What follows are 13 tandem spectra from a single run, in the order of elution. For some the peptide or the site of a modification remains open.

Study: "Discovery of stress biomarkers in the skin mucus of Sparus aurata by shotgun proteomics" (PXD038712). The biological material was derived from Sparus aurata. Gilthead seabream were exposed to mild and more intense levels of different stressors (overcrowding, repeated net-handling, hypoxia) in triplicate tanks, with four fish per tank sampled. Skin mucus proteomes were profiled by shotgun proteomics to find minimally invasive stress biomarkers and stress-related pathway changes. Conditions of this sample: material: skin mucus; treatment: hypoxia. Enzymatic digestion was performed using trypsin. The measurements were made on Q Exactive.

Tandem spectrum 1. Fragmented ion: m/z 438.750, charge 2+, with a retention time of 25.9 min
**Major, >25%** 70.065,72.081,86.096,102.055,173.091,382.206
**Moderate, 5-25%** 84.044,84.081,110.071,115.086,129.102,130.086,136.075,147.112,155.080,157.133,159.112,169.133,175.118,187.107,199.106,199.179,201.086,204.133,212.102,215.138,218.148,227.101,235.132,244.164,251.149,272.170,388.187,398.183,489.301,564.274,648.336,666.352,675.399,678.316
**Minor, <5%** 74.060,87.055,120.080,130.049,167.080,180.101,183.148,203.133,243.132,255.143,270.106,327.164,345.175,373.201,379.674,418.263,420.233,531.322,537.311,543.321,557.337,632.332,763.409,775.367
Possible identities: {"AESVASIAK with an M+1 precursor": "70%"}
Annotation: y1 147.112, y2 218.148, y4 418.263, y5 489.301, y7 675.399, b2 201.086, y1-H2O 129.102, y1-NH3 130.086, b3-H2O 270.106, a2 173.091, internal SVAS 345.175, V immonium 72.081, E-H2O immonium 84.044, K-NH3 immonium 84.081, L/I immonium 86.096, E immonium 102.055

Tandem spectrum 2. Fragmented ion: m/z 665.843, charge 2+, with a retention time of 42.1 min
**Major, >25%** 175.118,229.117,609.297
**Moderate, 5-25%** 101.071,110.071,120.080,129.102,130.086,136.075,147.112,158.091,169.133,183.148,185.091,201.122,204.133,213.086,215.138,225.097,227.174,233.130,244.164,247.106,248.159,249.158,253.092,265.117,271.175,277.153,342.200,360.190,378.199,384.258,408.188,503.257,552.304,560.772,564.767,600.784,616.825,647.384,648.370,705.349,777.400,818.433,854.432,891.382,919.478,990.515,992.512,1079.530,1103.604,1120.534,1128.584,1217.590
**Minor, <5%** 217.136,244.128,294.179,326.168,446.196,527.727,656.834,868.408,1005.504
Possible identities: {"IPDLDRNVC[Carbamidomethyl]TK": "99%"}
Stretches of unproven order: L4-D5, R6-V8
Annotation: y1 147.112, y2 248.159, y3 408.188, y6 777.400, y8 1005.504, y8++ 503.257, y9 1120.534, y9++ 560.772, y10 1217.590, y10++ 609.297, b3 326.168, y1-H2O 129.102, y1-NH3 130.086, y10-NH3++ 600.784, a2 183.148, parent-H2O++ 656.834

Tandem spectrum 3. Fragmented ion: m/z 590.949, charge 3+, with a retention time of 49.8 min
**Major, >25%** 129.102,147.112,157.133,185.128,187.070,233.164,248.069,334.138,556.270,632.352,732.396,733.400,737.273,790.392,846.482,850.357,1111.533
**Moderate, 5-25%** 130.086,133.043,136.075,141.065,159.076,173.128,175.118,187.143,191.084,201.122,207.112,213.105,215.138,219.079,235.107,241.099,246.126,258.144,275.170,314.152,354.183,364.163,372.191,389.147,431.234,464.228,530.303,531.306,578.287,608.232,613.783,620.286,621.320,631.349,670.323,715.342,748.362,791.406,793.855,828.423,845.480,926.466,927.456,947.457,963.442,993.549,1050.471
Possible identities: {"IASC[Carbamidomethyl]IDPSHGLTDEQK": "99%"}
Peptide ends: one end was not made by the enzyme; Stretches of unproven order: I1-A2, S3-C4, P7-S8, G10-L11, T12-E14
Annotation: y1 147.112, y2 275.170, y5 620.286, y7 790.392, y8 927.456, y8++ 464.228, y10 1111.533, y10++ 556.270, y11++ 613.783, y12++ 670.323, y14++ 793.855, b2 185.128, y1-H2O 129.102, y1-NH3 130.086, y2-NH3 258.144, a2 157.133, internal C[Carbamidomethyl]ID 389.147, C(cam) immonium 133.043

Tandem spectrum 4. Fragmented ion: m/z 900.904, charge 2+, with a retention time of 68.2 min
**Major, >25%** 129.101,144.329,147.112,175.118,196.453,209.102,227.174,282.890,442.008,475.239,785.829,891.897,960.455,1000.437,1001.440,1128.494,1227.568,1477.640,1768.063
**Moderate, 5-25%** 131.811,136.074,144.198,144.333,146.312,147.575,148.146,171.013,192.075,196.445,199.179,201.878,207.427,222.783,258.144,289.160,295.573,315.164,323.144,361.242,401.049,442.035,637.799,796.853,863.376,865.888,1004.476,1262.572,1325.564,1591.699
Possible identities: {"AHNSYVQHC[Carbamidomethyl]IDWNR with an M+1 precursor": "99%"}
Stretches of unproven order: A1-H2, S4-Y5, C9-D11
Annotation: y1 175.118, y2 289.160, y3 475.239, y6 863.376, y7 1000.437, y8 1128.494, y9 1227.568, y12 1591.699, b2 209.102, b3 323.144, b11 1325.564, Y immonium 136.074, y7 iso1 1001.440

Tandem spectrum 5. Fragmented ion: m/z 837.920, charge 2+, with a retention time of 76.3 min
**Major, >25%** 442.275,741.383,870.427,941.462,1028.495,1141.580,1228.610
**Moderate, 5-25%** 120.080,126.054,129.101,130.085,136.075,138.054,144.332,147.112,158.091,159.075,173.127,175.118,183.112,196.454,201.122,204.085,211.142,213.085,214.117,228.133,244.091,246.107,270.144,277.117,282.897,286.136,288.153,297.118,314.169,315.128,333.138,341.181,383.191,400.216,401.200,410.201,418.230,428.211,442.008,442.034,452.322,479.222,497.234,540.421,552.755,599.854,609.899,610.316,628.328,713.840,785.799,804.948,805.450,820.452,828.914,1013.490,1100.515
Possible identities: {"TGSSLSLSAEPSDGPLR with an M+1 precursor": "99%"}
Stretches of unproven order: T1-G2, P11-D13, G14-L16
Annotation: y1 175.118, y4 442.275, y7 741.383, y8 870.427, y9 941.462, y10 1028.495, y11 1141.580, y12 1228.610, b2 159.075, b3 246.107, b4 333.138, y1-NH3 158.091, b4-H2O 315.128, b5-H2O 428.211, b7-H2O 628.328, internal SL-CO 173.127, internal SL-H2O 183.112, internal SL 201.122, internal PL 211.142, internal SSL-H2O 270.144, internal SSL 288.153, internal DGPL 383.191, internal LSAE 401.200

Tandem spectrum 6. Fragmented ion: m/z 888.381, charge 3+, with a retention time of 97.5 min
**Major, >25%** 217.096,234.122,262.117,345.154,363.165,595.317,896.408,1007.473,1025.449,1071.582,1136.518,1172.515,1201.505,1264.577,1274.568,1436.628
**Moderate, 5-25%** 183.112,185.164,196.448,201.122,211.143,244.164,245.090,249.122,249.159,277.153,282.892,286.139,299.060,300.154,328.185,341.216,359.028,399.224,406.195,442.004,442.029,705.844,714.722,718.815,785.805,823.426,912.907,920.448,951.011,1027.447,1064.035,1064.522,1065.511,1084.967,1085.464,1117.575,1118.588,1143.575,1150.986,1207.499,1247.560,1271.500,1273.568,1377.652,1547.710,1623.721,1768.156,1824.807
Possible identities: {"NFTMDTENSSVYTFEGEDYREK with an M+1 precursor": "90%", "NFTMDTEN[Deamidated]SSVYTFEGEDYREK": "10%"}
Deamidation and a 13C precursor both add about 1 Da.
Stretches of unproven order: N1-F2, T6-V11, G16-D18, Y19-K22
Annotation for the leading candidate: y4 595.317, y7 896.408, y8 1025.449, y9 1172.515, y10 1273.568, y11 1436.628, y11++ 718.815, y17++ 1027.447, y18++ 1084.967, b2 262.117, b3 363.165, b2-NH3 245.090, b3-H2O 345.154, a2 234.122, y18++ iso1 1085.464, y10 iso1 1274.568

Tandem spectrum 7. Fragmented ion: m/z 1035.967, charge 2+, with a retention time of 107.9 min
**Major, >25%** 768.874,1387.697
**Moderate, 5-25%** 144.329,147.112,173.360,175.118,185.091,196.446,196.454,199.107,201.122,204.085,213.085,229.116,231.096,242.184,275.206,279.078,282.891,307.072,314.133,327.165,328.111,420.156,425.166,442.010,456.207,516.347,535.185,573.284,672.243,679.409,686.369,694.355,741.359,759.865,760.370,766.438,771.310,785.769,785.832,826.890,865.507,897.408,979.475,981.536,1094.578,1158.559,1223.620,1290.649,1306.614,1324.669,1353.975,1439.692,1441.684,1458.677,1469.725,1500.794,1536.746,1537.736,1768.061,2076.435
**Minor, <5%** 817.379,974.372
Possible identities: {"C[Pyro-carbamidomethyl]YLDPDTENDVSYGALKK": "75%"}
Annotation: y1 147.112, y2 275.206, y5 516.347, y6 679.409, y7 766.438, y8 865.507, y10 1094.578, y11 1223.620, y12 1324.669, y13 1439.692, y14 1536.746, y14++ 768.874, b2 307.072, b3 420.156, b4 535.185, y14-H2O++ 759.865, y15-H2O++ 817.379, a2 279.078, internal PDT 314.133, internal DPD 328.111, internal PDTEND 672.243, y14-H2O++ iso1 760.370

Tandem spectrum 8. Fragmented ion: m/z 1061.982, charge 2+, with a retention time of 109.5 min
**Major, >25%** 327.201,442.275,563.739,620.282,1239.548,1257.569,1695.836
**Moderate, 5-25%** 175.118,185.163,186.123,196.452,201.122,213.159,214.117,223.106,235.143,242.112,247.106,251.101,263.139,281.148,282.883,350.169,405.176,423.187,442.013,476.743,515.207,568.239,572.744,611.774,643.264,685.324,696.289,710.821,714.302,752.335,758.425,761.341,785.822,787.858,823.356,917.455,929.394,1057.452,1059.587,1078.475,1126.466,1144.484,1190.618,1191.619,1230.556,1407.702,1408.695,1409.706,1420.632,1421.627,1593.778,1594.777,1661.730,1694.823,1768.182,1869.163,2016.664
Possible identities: {"PSGSADQASQQSLYTASYVY": "99%"}
Stretches of unproven order: P1-G3, S4-D6, S9-Q10, T15-Y18, V19-Y20
Annotation: y2 281.148, b3 242.112, b6 515.207, b7 643.264, b8 714.302, b10 929.394, b11 1057.452, b12 1144.484, b13 1257.569, b14 1420.632, y2-H2O 263.139, y6-H2O 685.324, b8-H2O 696.289, b12-H2O 1126.466, b13-H2O 1239.548, b17-H2O 1661.730, a3 214.117, internal SYV 350.169, internal YTAS 423.187, b14 iso1 1421.627

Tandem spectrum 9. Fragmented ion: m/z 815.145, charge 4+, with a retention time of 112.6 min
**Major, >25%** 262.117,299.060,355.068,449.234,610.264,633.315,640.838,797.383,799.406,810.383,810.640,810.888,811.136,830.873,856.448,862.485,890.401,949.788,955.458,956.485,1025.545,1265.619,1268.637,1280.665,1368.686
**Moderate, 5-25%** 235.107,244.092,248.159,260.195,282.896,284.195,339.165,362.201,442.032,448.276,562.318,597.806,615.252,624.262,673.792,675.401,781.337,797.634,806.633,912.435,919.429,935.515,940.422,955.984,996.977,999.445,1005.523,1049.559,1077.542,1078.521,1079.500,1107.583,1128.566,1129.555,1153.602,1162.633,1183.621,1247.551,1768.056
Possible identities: {"APSHEYGGHSSHVTNVAFLHDNSHLISTGGK with an M+1 precursor": "90%"}
Stretches of unproven order: A1-H4, Y6-H12, T14-N15, A17-L19, D21-H24, T28-K31
Annotation: y4 362.201, y5 449.234, y6 562.318, y7 675.401, y11 1128.566, y12 1265.619, y12++ 633.315, y18++ 955.984, y19++ 1005.523, y26+++ 912.435, y27+++ 955.458, b12++ 624.262, b13++ 673.792, b15++ 781.337, b16++ 830.873, b12-H2O++ 615.252, parent-H2O++++ 810.383, parent-NH3++++ 810.640, parent-NH3++++ iso1 810.888, parent-NH3++++ iso2 811.136, y18++ iso1 956.485

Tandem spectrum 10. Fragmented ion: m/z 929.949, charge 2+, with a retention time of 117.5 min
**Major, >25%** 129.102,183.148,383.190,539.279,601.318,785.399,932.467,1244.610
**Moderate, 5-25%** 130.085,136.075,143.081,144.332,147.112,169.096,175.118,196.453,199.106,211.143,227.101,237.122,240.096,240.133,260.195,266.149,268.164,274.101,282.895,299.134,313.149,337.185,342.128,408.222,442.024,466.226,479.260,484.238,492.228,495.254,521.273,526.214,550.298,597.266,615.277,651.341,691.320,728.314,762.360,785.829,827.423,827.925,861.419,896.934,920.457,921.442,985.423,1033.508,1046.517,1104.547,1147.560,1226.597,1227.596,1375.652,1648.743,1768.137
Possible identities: {"PLGDTMPTNFPSPEDLK": "99%"}
Stretches of unproven order: P1-L2, P11-S12, P13-D15
Annotation: y1 147.112, y2 260.195, y5 601.318, y7 785.399, y8 932.467, y9 1046.517, y10 1147.560, y11 1244.610, y12 1375.652, y15 1648.743, b2 211.143, b3 268.164, b4 383.190, b5 484.238, b6 615.277, y1-H2O 129.102, y1-NH3 130.085, y11-H2O 1226.597, b5-H2O 466.226, b6-H2O 597.266, a2 183.148, internal PT 199.106, internal PE 227.101, internal GDT 274.101, internal PTN 313.149, internal PED 342.128, internal PSPED 526.214, y11-H2O iso1 1227.596

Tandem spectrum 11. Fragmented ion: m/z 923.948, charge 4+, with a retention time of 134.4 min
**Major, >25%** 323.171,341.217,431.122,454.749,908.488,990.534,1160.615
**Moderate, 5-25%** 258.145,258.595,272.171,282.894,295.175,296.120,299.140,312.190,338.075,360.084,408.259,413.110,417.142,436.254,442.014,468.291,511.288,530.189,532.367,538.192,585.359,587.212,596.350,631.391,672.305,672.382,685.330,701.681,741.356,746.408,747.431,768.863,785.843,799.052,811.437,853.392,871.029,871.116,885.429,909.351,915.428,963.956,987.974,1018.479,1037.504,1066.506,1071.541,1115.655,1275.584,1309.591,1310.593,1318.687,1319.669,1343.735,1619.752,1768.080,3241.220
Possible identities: {"GSYSYVAAGSSGNDYDLMAQPITPGPAIPGASQPVPR with an M+1 precursor": "50%", "GSYSYVAAGSSGN[Deamidated]DYDLMAQPITPGPAIPGASQPVPR": "5%"}
Deamidation and a 13C precursor both add about 1 Da.
Annotation for the leading candidate: y2 272.171, y4 468.291, y5 596.350, y8 811.437, y9 908.488, y9++ 454.749, y10++ 511.288, y14 1343.735, internal PIT 312.190, internal PGPA 323.171, internal PGPAI 436.254

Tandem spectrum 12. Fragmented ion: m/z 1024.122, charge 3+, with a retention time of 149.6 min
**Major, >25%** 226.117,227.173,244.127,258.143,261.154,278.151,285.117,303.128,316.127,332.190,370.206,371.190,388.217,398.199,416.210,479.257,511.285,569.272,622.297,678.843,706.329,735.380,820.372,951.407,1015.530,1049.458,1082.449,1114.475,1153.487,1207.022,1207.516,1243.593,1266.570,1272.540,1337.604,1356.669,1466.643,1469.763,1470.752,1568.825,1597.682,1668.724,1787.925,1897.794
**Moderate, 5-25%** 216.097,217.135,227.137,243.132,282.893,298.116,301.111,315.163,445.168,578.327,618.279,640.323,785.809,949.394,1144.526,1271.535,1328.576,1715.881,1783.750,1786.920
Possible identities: {"SASGLLEWESINDAMEALAMMNHYQMK": "90%"}
Stretches of unproven order: S1-G4, W8-E9, S10-I11, Y24-Q25, M26-K27
Annotation: y2 278.151, y4 569.272, y5 706.329, y6 820.372, y7 951.407, y8 1082.449, y9 1153.487, y10 1266.570, y11 1337.604, y12 1466.643, y13 1597.682, y14 1668.724, y15 1783.750, y16 1897.794, y16++ 949.394, y18++ 1049.458, y20++ 1207.022, y21++ 1271.535, b4 303.128, b5 416.210, b4-H2O 285.117, b5-H2O 398.199, b6-H2O 511.285, b7-H2O 640.323, a5 388.217, internal ASG 216.097, internal LL 227.173, internal LE 243.132, internal SGL 258.143, internal EW-H2O 298.116, internal NDA 301.111, internal SIN 315.163, internal EW 316.127, internal EWE 445.168, y20++ iso1 1207.516

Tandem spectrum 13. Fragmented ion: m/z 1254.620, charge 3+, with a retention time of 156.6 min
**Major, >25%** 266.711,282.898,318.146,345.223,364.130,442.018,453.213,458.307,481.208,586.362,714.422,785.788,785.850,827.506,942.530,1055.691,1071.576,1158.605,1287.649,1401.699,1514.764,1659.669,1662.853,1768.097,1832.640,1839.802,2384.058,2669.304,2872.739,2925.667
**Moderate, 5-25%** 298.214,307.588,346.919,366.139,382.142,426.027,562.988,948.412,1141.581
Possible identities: {"YSMVLFTGGDLLEDSTIQEFLNESEDLQQLVAR with an M+1 precursor": "90%"}
Stretches of unproven order: Y1-M3, L5-F20, V31-R33
Annotation: y3 345.223, y4 458.307, y5 586.362, y6 714.422, y7 827.506, y8 942.530, y9 1071.576, y10 1158.605, y11 1287.649, y12 1401.699, y13 1514.764, b3 382.142, b4 481.208, y10-NH3 1141.581, b3-H2O 364.130, a4 453.213, internal SMV 318.146